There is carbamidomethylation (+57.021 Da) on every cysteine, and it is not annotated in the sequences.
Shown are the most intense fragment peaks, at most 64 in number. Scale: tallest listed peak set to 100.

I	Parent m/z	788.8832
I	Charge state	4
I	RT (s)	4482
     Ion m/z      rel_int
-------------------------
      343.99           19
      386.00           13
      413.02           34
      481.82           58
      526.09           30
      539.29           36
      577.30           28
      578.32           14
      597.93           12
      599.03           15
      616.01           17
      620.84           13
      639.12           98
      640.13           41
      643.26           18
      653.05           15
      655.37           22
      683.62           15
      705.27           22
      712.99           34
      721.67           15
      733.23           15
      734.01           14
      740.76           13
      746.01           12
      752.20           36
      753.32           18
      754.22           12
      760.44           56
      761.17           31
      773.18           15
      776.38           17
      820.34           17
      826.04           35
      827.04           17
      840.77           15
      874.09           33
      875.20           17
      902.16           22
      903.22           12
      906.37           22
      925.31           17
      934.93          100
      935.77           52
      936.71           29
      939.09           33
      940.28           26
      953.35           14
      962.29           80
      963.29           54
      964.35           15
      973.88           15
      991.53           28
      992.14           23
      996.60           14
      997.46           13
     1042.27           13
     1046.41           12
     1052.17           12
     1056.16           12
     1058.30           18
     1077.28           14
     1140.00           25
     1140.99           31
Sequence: CPEVLFQPSLIGMEAAGIHETTYNSIM[+15.9949]K - fair or CPEVLFQPSIIGMEAAGIHETTYNSIM[+15.9949]K - speculative
Leucine and isoleucine cannot be told apart here.
Neutral mass: 3151.504 Da
Annotation (best match): {"y17 2+": 934.93, "y21 3+": 760.44, "b21 2+": 1140.99, "y18 2+": 991.53, "y21 2+": 1140.00, "y16 2+": 906.37, "b9": 1058.30, "y14 2+": 776.38, "y15 2+": 840.77}

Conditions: Digestion protease: trypsin. How were the ions fragmented? By CID. Fragment m/z values are accurate only to about 0.5.